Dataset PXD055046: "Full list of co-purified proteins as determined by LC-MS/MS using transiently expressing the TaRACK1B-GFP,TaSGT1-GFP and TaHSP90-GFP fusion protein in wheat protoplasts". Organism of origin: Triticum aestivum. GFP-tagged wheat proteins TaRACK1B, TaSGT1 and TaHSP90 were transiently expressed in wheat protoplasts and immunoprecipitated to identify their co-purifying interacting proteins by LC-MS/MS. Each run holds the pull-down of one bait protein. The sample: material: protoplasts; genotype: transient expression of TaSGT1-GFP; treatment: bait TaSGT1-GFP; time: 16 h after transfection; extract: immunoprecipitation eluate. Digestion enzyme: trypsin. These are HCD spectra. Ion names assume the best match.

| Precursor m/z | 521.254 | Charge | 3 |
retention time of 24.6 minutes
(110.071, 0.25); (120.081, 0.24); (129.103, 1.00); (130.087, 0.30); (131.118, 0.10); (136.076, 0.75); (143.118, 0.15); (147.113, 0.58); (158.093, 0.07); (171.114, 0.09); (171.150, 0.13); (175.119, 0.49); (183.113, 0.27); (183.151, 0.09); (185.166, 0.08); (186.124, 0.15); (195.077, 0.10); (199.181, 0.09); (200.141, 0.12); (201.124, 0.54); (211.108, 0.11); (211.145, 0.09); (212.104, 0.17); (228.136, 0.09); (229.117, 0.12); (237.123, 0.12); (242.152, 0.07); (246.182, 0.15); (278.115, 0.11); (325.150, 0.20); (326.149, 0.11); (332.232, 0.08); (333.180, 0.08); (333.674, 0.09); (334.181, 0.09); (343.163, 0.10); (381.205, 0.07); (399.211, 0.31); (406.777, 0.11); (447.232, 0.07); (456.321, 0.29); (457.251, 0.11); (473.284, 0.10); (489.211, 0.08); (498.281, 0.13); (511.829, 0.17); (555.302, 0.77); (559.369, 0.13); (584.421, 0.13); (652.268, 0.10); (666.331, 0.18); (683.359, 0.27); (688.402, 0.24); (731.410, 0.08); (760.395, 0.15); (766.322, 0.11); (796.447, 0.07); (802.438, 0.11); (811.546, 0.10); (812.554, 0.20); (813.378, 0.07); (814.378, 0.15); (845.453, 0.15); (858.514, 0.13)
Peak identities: 175.119 y1; 399.211 y3; 498.281 y4; 555.302 y5; 683.359 y6; 796.447 y7; 212.104 b2; 326.149 b3; 489.211 b4; 652.268 b5; 766.322 b6; 158.093 y1-NH3; 381.205 y3-H2O; 666.331 y6-NH3; 333.180 y6-H2O++; 333.674 y6-NH3++; 447.232 y8-NH3++; 195.077 b2-NH3; 110.071 imm(H); 136.076 imm(Y)
Candidate: NPNYYNLQGVSHR, firm, 99%
Mods: none; Share of listed intensity explained: 36%